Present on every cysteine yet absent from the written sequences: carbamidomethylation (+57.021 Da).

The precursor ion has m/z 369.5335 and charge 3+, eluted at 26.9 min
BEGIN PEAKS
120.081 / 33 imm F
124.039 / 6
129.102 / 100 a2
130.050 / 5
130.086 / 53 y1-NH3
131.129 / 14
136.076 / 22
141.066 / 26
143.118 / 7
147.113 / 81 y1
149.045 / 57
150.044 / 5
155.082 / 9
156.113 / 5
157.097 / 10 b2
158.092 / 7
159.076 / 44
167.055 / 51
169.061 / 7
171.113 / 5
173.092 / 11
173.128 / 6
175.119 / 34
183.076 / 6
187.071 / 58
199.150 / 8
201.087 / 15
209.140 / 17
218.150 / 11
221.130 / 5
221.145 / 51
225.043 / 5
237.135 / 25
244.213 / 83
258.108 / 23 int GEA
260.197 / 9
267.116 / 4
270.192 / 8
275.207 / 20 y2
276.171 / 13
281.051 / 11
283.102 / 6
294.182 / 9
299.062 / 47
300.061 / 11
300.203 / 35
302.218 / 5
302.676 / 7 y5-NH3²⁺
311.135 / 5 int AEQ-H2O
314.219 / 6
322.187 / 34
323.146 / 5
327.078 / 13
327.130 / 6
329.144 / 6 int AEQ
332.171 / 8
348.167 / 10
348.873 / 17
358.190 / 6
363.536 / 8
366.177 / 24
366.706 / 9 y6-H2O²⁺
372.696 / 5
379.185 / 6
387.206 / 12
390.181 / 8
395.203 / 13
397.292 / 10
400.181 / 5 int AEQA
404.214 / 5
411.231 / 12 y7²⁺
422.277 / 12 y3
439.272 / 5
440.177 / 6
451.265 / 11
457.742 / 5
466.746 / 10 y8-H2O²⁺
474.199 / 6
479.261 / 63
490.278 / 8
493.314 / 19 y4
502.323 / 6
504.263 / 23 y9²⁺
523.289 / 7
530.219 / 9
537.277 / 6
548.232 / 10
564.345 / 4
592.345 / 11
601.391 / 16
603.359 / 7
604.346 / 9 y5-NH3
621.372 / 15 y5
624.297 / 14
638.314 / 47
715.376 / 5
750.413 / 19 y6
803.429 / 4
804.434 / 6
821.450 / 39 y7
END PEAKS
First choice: VGEAEQAFKK
Certainty: 99%
Molecular formula: C49H79N13O16; Precursor error: +1.7 ppm; Intensity explained: 30%; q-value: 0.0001; From protein: WD domain containing protein (EHI_103410, A0A8U0WQ03); Organism: Entamoeba histolytica

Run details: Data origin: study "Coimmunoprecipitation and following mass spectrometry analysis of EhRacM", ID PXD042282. Species sampled: Entamoeba histolytica HM-1:IMSS. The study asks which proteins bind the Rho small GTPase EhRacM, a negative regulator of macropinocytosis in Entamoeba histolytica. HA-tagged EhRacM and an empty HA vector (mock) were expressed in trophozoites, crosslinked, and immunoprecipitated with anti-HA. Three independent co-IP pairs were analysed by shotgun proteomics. Experimental condition: strain: HM-1:IMSS; material: trophozoites; genotype: empty vector (pEhEx-HA mock); treatment: DSP crosslinking; medium: BIS medium; extract: anti-HA co-immunoprecipitation eluate. Protease used: trypsin. Instrument: Orbitrap Fusion Lumos.